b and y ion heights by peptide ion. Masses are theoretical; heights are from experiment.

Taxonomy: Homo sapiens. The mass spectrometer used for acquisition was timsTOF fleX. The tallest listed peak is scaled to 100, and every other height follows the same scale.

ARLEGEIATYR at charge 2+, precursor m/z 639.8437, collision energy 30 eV
341.230	61	b3
510.267	99	y4
623.351	20	y5
809.415	32	y7
938.458	90	y8
1051.542	100	y9

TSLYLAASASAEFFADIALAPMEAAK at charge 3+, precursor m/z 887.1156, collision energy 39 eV
302.171	22	b3
418.230	37	y4
465.234	5	b4
549.270	18	y5
578.318	25	b5
646.323	100	y6
649.356	14	b6
674.352	19	y13^2+
717.360	74	y7
720.393	41	b7
747.887	23	y14^2+
807.425	29	b8
830.444	82	y8
878.462	16	b9
891.443	9	y17^2+
901.481	51	y9
965.494	18	b10
1005.996	20	y20^2+
1014.565	11	y10
1036.531	8	b11
1041.514	23	y21^2+
1098.056	15	y22^2+
1129.592	35	y11
1165.573	18	b12
1200.629	3	y12
1312.642	19	b13
1347.698	7	y13
1645.774	11	b16

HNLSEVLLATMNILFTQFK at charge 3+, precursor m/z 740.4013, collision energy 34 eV
422.240	56	y3
489.274	100	b9^2+
670.356	57	y5
680.336	67	b6
775.424	93	b14^2+
783.440	16	y6
793.420	12	b7
896.524	55	y7
906.504	35	b8
1010.567	12	y8
1141.607	13	y9
1209.630	13	b11

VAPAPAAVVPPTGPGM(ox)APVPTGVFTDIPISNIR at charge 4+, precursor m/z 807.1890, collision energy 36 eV
350.211	44	y6^2+
507.293	44	b6
578.330	92	b7
602.362	51	y5
677.398	73	b8
699.415	61	y6
765.420	56	y14^2+
776.466	55	b9
812.499	73	y7
863.480	61	y16^2+
898.999	100	y17^2+
927.526	30	y8
1028.573	25	y9
1071.620	9	b12

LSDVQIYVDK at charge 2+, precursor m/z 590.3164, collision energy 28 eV
316.150	31	b3
524.271	91	y4
543.277	65	b5
765.414	100	y6
864.483	62	y7
979.509	48	y8
1066.542	54	y9

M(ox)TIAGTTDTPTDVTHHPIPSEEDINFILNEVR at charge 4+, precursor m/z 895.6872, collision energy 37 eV
249.090	36	b2
433.212	40	b4
445.758	81	y7^2+
517.273	100	y4
630.357	18	y5
743.441	49	y6
807.355	33	b8
837.920	69	y14^2+
890.509	65	y7
908.403	46	b9
953.454	67	b18^2+
1004.552	51	y8
1045.497	43	b20^2+
1174.539	36	b22^2+
1232.053	13	b23^2+
1288.595	56	b24^2+
1336.669	21	y23^2+
1345.616	33	b25^2+

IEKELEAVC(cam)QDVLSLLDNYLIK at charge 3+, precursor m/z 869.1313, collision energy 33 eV
260.197	19	y2
373.281	19	y3
456.755	27	b8^2+
496.295	23	y8^2+
500.271	24	b4
536.344	23	y4
536.771	6	b9^2+
539.811	32	y9^2+
596.353	45	y10^2+
600.800	15	b10^2+
613.356	16	b5
645.887	26	y11^2+
650.387	25	y5
658.314	39	b11^2+
707.848	68	b12^2+
742.398	44	b6
764.390	71	b13^2+
765.414	100	y6
767.430	18	y13^2+
807.906	42	b14^2+
813.435	33	b7
847.445	39	y14^2+
864.448	47	b15^2+
878.498	80	y7
896.979	16	y15^2+
912.504	59	b8
920.990	69	b16^2+
932.498	17	y16^2+
978.503	20	b17^2+
991.582	30	y8
997.019	14	y17^2+
1035.525	16	b18^2+
1072.534	14	b9
1078.614	49	y9
1117.057	22	b19^2+
1173.599	20	b20^2+
1182.130	14	y20^2+
1191.698	25	y10
1200.593	10	b10
1230.141	21	b21^2+
1246.651	16	y21^2+
1290.767	3	y11
1315.620	10	b11
1405.794	10	y12
1414.688	10	b12

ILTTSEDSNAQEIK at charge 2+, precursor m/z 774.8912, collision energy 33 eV
516.303	13	b5
517.298	40	y4
588.335	36	y5
645.345	57	b6
702.378	12	y6
760.372	77	b7
789.410	100	y7
847.404	57	b8
904.437	52	y8
1033.480	13	y9
1120.512	43	y10
1160.543	63	b11
1221.559	29	y11
1289.586	46	b12
1322.607	51	y12

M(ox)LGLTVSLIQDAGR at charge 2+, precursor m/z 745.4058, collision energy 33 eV
431.232	100	b4
532.280	75	b5
546.263	64	y5
631.348	33	b6
659.347	72	y6
772.431	65	y7
859.463	57	y8
958.532	39	y9
1059.579	97	y10
1229.685	28	y12
1342.769	81	y13

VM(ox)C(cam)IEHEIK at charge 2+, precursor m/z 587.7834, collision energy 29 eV
655.341	100	y5
768.425	55	y6
786.327	93	b6
915.370	66	b7
928.456	16	y7
1028.454	50	b8